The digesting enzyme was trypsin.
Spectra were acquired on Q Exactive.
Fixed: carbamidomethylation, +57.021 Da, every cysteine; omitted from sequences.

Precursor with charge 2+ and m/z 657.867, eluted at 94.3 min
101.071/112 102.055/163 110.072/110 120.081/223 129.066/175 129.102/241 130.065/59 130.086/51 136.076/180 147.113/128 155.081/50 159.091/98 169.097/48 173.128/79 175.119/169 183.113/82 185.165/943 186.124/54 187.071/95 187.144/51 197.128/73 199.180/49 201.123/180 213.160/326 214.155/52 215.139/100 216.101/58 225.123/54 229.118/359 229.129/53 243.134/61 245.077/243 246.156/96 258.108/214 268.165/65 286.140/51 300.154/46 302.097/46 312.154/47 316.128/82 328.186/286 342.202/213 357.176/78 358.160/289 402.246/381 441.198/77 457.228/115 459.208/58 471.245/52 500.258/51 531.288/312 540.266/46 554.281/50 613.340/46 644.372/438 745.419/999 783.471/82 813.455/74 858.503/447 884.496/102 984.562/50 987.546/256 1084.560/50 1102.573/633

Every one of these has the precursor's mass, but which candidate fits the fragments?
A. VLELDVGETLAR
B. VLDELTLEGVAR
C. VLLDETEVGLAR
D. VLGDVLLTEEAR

Final answer: B, VLDELTLEGVAR. The number of matched b and y ions is 6 for A, 12 for B, 6 for C and 4 for D.

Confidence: 99%
Ions assigned: 175.119 = y1 +R | 246.156 = y2 +A | 402.246 = y4 +GV | 531.288 = y5 +E | 644.372 = y6 +L | 745.419 = y7 +T | 858.503 = y8 +L | 987.546 = y9 +E | 1102.573 = y10 +D | 213.160 = b2 +VL | 328.186 = b3 +D | 457.228 = b4 +E | 229.129 = y2-NH3 | 1084.560 = y10-H2O | 185.165 = a2 | 187.071 = int. EG | 187.144 = int. LT-CO | 197.128 = int. LT-H2O | 201.123 = int. LD-CO | 215.139 = int. LT | 225.123 = int. EL-H2O | 229.118 = int. LD | 243.134 = int. EL | 245.077 = int. DE | 286.140 = int. EGV | 300.154 = int. LEG | 357.176 = int. EGVA | 358.160 = int. LDE | 459.208 = int. DELT | 471.245 = int. LDEL | 102.055 = Imm-E